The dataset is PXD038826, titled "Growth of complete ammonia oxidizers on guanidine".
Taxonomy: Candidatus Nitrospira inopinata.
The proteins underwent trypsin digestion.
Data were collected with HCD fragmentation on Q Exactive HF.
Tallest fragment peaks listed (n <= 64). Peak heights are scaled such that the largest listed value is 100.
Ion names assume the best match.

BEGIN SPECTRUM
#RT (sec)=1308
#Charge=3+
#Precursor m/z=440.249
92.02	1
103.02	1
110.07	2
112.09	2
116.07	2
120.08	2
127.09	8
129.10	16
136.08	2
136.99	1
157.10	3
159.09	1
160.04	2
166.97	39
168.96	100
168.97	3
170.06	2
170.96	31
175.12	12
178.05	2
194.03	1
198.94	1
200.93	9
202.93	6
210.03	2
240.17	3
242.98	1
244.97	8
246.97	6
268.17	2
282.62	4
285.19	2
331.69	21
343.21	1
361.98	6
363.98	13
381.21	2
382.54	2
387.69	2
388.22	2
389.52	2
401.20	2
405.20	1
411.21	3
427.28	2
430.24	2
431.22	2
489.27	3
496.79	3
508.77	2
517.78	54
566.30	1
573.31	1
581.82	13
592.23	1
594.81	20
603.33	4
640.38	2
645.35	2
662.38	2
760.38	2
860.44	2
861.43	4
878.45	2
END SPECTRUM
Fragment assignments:
y1	175.12
y5	662.38
y5^2	331.69
y7	878.45
y8^2	489.27
y9^2	517.78
y10^2	581.82
y10^3	388.22
b1	157.10
b2	285.19
y3-NH3	427.28
y5-NH3	645.35
y6-NH3	760.38
y7-H2O	860.44
y7-NH3	861.43
y7-NH3^2	431.22
y9-H2O^2	508.77
y10-NH3^2	573.31
b2-NH3	268.17
a1	129.10
R-NH3 immonium	112.09
Assignment: (carb)-IKGVTDSMIRR (0.55); alternatively IK(carb)GVTDSMIRR (0.30)
The site of the modification is ambiguous.
Protein match: 5-methyltetrahydropteroyltriglutamate--homocysteine methyltransferase (metE, A0A0S4KPR4)
Taxon: Candidatus Nitrospira